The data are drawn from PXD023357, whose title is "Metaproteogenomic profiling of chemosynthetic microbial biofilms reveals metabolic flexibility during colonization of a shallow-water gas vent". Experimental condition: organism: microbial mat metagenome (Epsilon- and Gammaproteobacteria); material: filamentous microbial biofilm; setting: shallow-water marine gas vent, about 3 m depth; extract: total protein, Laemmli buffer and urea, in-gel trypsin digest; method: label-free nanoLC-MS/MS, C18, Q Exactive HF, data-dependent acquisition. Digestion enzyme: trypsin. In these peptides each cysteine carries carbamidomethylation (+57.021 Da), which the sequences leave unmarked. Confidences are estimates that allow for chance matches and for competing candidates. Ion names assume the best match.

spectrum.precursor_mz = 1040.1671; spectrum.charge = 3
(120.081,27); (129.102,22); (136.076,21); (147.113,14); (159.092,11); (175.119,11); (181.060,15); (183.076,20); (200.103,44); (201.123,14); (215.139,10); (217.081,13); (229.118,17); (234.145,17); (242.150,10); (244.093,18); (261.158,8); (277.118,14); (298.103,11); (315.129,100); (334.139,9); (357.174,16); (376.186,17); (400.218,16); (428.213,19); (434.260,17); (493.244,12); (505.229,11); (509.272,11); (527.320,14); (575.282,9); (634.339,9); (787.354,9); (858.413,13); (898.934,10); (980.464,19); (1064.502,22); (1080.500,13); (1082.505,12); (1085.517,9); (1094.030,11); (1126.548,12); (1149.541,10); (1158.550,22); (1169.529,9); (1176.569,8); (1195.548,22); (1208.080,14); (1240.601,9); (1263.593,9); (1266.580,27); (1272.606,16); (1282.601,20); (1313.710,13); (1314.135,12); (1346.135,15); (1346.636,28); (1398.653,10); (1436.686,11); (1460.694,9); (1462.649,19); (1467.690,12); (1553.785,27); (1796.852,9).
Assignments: 147.11 (y1); 493.24 (y4); 858.41 (y7); 1082.51 (y9); 1467.69 (y13); 1796.85 (y16); 898.93 (y16²⁺); 980.46 (y17²⁺); 1094.03 (y19²⁺); 1158.55 (y20²⁺); 1208.08 (y21²⁺); 1272.61 (y22²⁺); 1346.14 (y23²⁺); 200.10 (b2); 315.13 (b3); 428.21 (b4); 575.28 (b5); 129.10 (y1-H2O); 277.12 (y2-NH3); 1064.50 (y9-H2O); 1085.52 (y19-NH3²⁺); 1126.55 (y20-CH4SO²⁺); 1149.54 (y20-H2O²⁺); 1240.60 (y22-CH4SO²⁺); 1263.59 (y22-H2O²⁺); 1314.14 (y23-CH4SO²⁺); 183.08 (b2-NH3); 298.10 (b3-NH3); 400.22 (a4); 201.12 (int. SL); 229.12 (int. DL); 244.09 (int. QD); 261.16 (int. LF); 357.17 (int. QDL); 376.19 (int. DLF); 505.23 (int. DLFE); 120.08 (Imm-F); 136.08 (Imm-Y); 1346.64 (y23²⁺ iso1)
Top hit: AQDLFEVENLYSLENASLSHHLDQAM(ox)K
Est. probability: 0.99
Other possibilities: none found
Molecular formula: C135H208N36O47S
Precursor error: +2.6 ppm
Backbone bonds with an ion: 14 of 26